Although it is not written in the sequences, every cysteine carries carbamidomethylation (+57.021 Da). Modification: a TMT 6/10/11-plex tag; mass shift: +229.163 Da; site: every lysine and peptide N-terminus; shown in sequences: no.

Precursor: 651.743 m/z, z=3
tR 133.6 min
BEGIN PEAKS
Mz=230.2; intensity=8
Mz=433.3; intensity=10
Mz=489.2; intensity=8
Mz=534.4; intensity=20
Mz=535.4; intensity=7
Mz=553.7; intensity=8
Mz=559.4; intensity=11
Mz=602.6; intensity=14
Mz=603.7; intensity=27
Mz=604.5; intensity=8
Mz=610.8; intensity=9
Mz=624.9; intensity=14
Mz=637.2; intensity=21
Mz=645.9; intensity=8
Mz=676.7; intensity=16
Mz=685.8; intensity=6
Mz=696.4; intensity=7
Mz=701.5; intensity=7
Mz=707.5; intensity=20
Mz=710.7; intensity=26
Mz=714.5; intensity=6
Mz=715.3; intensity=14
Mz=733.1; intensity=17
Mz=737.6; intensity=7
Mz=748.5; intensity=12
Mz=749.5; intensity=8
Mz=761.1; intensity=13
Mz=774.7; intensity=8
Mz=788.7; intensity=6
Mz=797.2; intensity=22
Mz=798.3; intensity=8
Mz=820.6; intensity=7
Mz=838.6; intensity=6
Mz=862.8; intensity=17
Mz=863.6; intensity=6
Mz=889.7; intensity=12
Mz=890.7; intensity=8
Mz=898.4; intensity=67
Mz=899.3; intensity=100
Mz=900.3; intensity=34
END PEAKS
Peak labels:
- 433.3: y2 +GK
- 534.4: y3 +T
- 748.5: y5 +TL
- 553.7: y6(2+) +K
- 676.7: y8(2+) +FV
- 733.1: y9(2+) +I
- 797.2: y10(2+) +Q
- 602.6: b3 +MQI
- 603.7: b6(2+) +FVK
- 710.7: b8(2+) +TL
- 761.1: b9(2+) +T
- 701.5: b8-18(2+)
- 489.2: b2 or y9(3+)
- 645.9: precursor-18(3+)
- 535.4: y3+i
First choice: MQIFVKTLTGK [very high]
Intensity explained: 34% | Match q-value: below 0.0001 | Measured neutral mass: 1952.207 Da

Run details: The sample is from Homo sapiens. Proximity-labeling proteomics compared the interaction partners of the closely related G protein subunits Gαi1 and Gαi2 to explain why Gαi1 engages targets such as PDZ-RhoGEF more strongly. Labeled proteins were digested on bead, multiplexed with TMT 11-plex and fractionated, so each run mixes all conditions. On-bead tryptic digestion of proximity-labeled proteins, TMT 11-plex labeling, high-pH reversed-phase fractionation into eight fractions; nanoLC C18 50 cm, Orbitrap Fusion with multinotch SPS-MS3 quantitation. The sample was digested using trypsin. The fragmentation method was CID, and the measurements were made on Orbitrap Fusion. The fragment scans are low resolution (about ±0.5 m/z).